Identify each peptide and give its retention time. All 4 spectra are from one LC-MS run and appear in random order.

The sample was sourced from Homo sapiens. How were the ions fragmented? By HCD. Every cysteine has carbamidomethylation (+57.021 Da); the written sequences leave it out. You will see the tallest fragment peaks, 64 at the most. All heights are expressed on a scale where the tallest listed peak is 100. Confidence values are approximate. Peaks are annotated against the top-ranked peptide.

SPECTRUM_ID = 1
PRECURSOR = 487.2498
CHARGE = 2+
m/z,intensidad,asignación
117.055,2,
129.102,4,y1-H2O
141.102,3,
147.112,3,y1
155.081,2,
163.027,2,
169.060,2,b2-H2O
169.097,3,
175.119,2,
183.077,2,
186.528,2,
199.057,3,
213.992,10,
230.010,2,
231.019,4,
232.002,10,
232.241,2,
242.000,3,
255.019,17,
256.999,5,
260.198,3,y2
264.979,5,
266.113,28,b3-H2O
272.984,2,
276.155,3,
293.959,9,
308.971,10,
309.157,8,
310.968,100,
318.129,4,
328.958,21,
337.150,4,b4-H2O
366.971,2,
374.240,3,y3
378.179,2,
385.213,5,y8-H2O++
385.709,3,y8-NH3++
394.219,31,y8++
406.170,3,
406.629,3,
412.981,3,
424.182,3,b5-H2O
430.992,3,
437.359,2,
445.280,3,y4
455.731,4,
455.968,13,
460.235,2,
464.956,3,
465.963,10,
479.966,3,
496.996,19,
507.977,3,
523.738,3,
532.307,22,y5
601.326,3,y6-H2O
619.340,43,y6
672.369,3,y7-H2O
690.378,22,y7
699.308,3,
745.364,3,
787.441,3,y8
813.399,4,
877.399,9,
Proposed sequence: EGPASSANLK
Posterior probability: 99%
Runners-up: none found
RT (min): 24.7

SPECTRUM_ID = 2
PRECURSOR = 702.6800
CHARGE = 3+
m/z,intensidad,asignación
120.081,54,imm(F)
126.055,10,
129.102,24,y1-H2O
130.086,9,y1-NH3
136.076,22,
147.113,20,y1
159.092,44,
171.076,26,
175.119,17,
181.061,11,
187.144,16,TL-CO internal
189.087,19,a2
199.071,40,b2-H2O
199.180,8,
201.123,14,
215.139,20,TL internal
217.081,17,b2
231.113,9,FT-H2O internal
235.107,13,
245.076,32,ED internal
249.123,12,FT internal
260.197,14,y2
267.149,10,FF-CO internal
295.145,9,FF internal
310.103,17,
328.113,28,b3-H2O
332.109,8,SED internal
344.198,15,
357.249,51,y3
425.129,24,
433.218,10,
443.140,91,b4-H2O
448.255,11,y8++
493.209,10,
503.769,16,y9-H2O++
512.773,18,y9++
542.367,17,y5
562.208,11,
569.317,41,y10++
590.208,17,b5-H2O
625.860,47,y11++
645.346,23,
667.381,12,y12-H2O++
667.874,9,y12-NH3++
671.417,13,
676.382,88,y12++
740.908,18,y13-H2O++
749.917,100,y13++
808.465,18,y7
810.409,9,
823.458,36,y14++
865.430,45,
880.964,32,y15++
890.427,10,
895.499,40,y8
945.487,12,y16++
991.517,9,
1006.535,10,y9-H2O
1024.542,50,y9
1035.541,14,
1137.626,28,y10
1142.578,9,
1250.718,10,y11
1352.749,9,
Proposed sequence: ESEDFFTLIESHEGKPLK
Posterior probability: 90%
Runners-up: none found
RT (min): 53.4

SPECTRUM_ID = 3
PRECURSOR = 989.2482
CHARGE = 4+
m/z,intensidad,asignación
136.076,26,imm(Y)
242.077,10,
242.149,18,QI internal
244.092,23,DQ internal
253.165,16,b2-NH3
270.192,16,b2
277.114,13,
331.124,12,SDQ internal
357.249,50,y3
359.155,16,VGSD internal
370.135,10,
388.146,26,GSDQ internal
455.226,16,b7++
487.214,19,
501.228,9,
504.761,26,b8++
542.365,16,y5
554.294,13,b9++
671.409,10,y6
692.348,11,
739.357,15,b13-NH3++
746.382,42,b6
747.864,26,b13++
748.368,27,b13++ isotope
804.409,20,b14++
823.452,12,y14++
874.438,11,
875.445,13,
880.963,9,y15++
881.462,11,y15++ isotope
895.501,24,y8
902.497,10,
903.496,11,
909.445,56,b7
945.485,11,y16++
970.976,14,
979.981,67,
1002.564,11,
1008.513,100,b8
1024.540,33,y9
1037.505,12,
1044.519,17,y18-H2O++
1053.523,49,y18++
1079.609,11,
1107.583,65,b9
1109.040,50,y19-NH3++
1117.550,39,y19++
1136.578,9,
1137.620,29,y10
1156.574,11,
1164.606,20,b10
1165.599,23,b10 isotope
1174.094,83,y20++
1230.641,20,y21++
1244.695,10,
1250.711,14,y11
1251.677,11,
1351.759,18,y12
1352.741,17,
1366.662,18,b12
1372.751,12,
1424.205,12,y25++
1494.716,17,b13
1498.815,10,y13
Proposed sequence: LRPYTDYVVGSDQILQESEDFFTLIESHEGKPLK
Posterior probability: 99%
Runners-up: none found
RT (min): 63.1

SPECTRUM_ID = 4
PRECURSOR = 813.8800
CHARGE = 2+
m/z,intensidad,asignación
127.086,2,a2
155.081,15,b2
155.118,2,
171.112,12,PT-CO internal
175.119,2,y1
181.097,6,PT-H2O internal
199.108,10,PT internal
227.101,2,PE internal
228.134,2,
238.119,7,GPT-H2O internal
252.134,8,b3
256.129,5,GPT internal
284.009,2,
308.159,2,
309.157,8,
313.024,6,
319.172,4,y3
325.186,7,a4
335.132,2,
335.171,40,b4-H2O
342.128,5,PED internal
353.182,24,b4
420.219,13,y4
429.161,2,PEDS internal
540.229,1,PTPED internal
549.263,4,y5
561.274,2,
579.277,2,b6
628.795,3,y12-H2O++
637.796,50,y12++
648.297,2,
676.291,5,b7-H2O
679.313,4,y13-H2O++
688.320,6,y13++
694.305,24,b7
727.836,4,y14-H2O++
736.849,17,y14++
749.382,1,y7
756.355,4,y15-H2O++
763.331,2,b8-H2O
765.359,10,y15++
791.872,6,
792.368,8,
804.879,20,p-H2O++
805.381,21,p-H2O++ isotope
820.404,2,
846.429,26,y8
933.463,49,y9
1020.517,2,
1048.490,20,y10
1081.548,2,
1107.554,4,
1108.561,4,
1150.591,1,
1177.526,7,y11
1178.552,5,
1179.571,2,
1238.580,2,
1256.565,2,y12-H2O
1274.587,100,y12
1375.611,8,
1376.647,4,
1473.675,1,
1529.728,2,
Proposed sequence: PGPTPEDSPSLETGSR
Posterior probability: 99%
Runners-up: none found
RT (min): 32.4